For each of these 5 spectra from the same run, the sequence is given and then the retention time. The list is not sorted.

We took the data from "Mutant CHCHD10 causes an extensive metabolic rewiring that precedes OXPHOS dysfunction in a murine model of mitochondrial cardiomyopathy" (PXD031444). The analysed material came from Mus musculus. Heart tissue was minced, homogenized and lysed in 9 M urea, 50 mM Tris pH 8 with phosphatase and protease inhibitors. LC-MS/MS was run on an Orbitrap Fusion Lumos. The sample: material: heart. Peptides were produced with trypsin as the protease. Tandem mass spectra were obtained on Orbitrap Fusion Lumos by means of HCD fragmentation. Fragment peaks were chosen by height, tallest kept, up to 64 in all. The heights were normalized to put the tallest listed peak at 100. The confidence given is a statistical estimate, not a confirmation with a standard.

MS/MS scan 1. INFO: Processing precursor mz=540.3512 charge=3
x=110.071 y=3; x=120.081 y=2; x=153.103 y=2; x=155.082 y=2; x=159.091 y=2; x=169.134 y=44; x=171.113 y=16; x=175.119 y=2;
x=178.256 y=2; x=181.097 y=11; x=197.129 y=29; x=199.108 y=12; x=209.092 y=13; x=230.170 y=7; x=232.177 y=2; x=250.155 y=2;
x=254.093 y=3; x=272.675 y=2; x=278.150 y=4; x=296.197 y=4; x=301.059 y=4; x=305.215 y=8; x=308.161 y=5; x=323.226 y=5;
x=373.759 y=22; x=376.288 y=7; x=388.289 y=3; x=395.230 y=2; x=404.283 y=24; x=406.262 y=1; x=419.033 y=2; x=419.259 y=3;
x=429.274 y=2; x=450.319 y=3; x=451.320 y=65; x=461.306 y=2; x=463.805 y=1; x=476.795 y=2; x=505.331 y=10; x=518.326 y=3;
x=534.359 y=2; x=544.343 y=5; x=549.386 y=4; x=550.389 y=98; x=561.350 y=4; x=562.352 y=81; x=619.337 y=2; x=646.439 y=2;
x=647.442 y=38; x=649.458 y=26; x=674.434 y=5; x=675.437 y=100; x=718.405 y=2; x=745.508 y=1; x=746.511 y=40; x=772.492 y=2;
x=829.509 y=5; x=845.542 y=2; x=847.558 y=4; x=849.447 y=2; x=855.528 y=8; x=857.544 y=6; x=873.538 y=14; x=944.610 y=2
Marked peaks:
y1+ 451.320
y2+ 550.389
y3+ 649.458
y4+ 746.511
y4++ 373.759
y5+ 847.558
y6+ 944.610
b1+ 404.283
b2+ 505.331
b3+ 562.352
b4+ 675.437
b5+ 772.492
b6+ 873.538
y6-H2O++ 463.805
b3-H2O+ 544.343
b6-H2O+ 855.528
a1+ 376.288
a3+ 534.359
a4+ 647.442
a6+ 845.542
internal PV-CO 169.134
internal GI 171.113
internal PT-H2O 181.097
internal PV 197.129
internal PT 199.108
internal PVV 296.197
internal PTPV 395.230
intact tag 305.215
Rank 1: (+304.21)-VTGIPTPVVK(+304.21)
Estimated confidence: secure
Eluted at 62.3 min

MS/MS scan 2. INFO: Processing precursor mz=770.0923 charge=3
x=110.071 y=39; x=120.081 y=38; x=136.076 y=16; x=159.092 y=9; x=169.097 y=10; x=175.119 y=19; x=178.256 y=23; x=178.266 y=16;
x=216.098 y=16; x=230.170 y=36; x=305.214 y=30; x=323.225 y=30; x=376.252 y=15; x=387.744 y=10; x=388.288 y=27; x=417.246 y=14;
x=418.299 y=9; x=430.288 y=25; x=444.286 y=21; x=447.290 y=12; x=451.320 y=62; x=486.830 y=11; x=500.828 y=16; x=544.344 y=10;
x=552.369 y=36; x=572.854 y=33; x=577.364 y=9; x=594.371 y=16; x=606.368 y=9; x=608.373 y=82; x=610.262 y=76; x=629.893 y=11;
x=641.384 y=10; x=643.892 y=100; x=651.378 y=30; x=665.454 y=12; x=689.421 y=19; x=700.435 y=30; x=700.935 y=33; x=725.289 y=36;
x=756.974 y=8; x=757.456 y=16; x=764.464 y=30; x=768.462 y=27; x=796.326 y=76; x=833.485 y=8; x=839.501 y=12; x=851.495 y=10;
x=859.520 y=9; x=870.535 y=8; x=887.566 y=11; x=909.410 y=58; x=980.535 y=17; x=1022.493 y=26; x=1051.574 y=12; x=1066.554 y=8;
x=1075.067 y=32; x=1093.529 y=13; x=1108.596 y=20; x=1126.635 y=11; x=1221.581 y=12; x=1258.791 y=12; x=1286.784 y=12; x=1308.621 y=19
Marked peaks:
y1+ 175.119
y5+ 610.262
y6+ 725.289
y7+ 796.326
y8+ 909.410
y9+ 1022.493
y10+ 1093.529
y12+ 1221.581
y13+ 1308.621
b4++ 387.744
b5+ 887.566
b5++ 444.286
b6++ 500.828
b7++ 544.344
b8++ 572.854
b9++ 608.373
b10+ 1286.784
b10++ 643.892
b11++ 700.435
b12++ 756.974
b4-NH3+ 757.456
b5-NH3+ 870.535
internal SGA 216.098
intact tag 305.214
b11++ iso1 700.935
Rank 1: (+304.21)-RLEAIISGAALLADSSC(+57.02)TR
Estimated confidence: secure
Eluted at 88.6 min

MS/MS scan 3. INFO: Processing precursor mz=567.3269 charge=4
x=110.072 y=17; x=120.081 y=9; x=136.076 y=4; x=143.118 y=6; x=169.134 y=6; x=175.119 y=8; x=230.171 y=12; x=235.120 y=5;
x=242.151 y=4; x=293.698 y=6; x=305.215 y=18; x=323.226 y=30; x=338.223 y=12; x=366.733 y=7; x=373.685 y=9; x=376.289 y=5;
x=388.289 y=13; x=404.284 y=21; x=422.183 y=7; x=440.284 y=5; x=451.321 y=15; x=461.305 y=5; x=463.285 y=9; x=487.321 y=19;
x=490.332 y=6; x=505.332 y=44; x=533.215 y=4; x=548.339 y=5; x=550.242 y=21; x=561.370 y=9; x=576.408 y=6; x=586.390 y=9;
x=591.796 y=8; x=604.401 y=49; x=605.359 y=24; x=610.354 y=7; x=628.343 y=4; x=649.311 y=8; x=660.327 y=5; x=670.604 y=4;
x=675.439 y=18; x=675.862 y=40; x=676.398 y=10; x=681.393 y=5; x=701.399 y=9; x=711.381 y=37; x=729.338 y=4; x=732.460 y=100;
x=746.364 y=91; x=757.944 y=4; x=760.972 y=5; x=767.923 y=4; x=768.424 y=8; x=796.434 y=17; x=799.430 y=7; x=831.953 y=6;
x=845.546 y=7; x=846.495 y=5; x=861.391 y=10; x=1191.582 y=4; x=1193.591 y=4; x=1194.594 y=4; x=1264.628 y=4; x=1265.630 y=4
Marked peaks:
y1+ 175.119
y3+ 422.183
y4+ 550.242
y5+ 649.311
y6+ 746.364
y6++ 373.685
y7+ 861.391
y9++ 675.862
y10++ 711.381
y11++ 767.923
y12++ 796.434
y13++ 831.953
b1+ 404.284
b2+ 505.332
b3+ 604.401
b4+ 675.439
b5+ 732.460
b6+ 845.546
b10++ 760.972
y4-NH3+ 533.215
y6-NH3+ 729.338
b2-H2O+ 487.321
b3-H2O+ 586.390
a1+ 376.289
a3+ 576.408
internal AGL 242.151
internal GK(+304.21) 490.332
internal K(+304.21)D 548.339
internal AGK(+304.21) 561.370
internal GK(+304.21)D 605.359
internal AGK(+304.21)D 676.398
intact tag 305.215
y11++ iso1 768.424
Rank 1: (+304.21)-VTVAGLAGK(+304.21)DPVQC(+57.02)SR
Estimated confidence: secure
Eluted at 52.9 min

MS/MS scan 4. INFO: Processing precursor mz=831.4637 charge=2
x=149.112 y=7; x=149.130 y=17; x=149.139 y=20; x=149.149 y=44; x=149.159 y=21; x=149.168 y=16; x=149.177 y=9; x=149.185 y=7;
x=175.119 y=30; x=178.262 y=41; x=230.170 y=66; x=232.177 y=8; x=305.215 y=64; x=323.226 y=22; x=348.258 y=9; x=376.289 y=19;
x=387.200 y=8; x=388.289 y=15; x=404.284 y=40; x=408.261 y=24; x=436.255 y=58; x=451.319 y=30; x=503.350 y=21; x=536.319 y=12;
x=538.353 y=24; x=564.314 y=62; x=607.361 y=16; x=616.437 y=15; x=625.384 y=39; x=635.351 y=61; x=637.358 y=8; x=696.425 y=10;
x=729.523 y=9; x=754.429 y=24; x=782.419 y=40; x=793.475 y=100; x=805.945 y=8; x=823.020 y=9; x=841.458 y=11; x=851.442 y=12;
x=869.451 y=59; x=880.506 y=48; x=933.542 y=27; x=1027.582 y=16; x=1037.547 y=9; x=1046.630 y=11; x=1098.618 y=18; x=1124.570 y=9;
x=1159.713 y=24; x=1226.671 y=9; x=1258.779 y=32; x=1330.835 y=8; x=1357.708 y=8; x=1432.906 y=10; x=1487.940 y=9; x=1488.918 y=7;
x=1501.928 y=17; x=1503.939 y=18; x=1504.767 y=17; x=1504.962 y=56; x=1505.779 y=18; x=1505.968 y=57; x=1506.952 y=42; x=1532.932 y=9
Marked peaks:
y1+ 451.319
y2+ 538.353
y3+ 625.384
y4+ 696.425
y5+ 793.475
y6+ 880.506
y7+ 1027.582
y8+ 1098.618
y9+ 1226.671
b1+ 436.255
b2+ 564.314
b3+ 635.351
b4+ 782.419
b5+ 869.451
b7+ 1037.547
b8+ 1124.570
b5-H2O+ 851.442
a1+ 408.261
a2+ 536.319
a3+ 607.361
a4+ 754.429
a5+ 841.458
intact tag 305.215
Rank 1: (+304.21)-MQAFSPASSK(+304.21)
Estimated confidence: secure
Eluted at 47.5 min

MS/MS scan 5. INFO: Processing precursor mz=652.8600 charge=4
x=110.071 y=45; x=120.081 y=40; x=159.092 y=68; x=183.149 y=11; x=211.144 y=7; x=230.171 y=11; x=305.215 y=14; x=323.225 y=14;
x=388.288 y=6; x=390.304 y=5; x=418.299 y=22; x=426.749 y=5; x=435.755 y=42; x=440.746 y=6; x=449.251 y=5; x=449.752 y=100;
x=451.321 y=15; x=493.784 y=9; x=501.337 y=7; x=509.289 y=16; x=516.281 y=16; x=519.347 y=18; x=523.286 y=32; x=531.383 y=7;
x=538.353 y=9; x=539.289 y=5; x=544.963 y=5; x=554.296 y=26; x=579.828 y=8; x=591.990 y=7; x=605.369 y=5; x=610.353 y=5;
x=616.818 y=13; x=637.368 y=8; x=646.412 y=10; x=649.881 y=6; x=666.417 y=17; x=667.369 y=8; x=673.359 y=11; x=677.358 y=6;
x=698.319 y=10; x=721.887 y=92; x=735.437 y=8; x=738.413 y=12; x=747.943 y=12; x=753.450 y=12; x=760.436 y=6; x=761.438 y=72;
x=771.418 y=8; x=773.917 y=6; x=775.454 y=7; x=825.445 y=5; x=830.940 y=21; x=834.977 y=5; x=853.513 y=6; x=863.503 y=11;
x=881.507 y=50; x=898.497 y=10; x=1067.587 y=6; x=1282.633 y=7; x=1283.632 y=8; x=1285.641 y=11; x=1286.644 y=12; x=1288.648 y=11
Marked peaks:
y1+ 451.321
y5++ 493.784
y7++ 616.818
y8++ 673.359
y9++ 721.887
y10++ 771.418
b1+ 418.299
b2+ 519.347
b3+ 666.417
b4+ 753.450
b5+ 881.507
b6+ 1067.587
b2-H2O+ 501.337
b4-H2O+ 735.437
b5-H2O+ 863.503
a1+ 390.304
a5+ 853.513
imm F 120.081
imm W 159.092
intact tag 305.215
Rank 1: (+304.21)-ITFSQWVPLMDESYRK(+304.21)
Estimated confidence: secure
Eluted at 95.2 min